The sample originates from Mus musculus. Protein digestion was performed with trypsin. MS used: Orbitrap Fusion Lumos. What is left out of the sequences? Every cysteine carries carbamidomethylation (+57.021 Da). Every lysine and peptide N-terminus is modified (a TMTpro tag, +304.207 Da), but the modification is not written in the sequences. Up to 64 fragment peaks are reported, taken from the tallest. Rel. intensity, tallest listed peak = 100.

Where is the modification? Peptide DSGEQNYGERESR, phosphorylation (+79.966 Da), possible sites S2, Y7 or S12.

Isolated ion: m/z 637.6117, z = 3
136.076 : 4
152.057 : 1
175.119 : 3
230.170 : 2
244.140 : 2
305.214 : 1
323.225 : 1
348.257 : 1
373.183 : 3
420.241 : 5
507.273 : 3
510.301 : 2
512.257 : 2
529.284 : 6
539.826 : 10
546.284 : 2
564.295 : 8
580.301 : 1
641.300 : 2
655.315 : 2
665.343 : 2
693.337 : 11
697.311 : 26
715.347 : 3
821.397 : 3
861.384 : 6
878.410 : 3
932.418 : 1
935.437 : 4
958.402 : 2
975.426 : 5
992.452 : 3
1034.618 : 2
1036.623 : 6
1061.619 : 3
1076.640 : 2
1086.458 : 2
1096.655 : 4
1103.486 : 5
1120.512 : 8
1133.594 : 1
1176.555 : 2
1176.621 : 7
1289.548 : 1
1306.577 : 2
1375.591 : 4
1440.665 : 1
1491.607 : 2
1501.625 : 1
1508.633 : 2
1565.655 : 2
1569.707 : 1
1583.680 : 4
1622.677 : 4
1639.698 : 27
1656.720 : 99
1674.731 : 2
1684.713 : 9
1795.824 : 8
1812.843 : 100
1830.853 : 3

The position is S12, as in DSGEQNYGERES[Phospho]R. Checked against b10 at 1440.665 and b11 at 1569.707: S12 fits, no fit for Y7. The ion evidence from b3 at 564.295, b4 at 693.337 and b6 at 935.437 matches a modified S12 and not a modification on S2.

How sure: confident
Annotation: 697.311 = y12-H3PO4^2+, 693.337 = b4, 564.295 = b3, 1120.512 = y9-H3PO4, 529.284 = y4-H3PO4, 420.241 = b1, 136.076 = imm(Y), 935.437 = b6, 715.347 = y6-H3PO4, 878.410 = y7-H3PO4, 373.183 = y3-H3PO4, 175.119 = y1, 992.452 = y8-H3PO4, 507.273 = b2, 821.397 = b5, 244.140 = y2-H3PO4, 665.343 = a4, 546.284 = b3-H2O, 1306.577 = y11-H3PO4, 1440.665 = b10, 1569.707 = b11, 305.214 = cleaved tag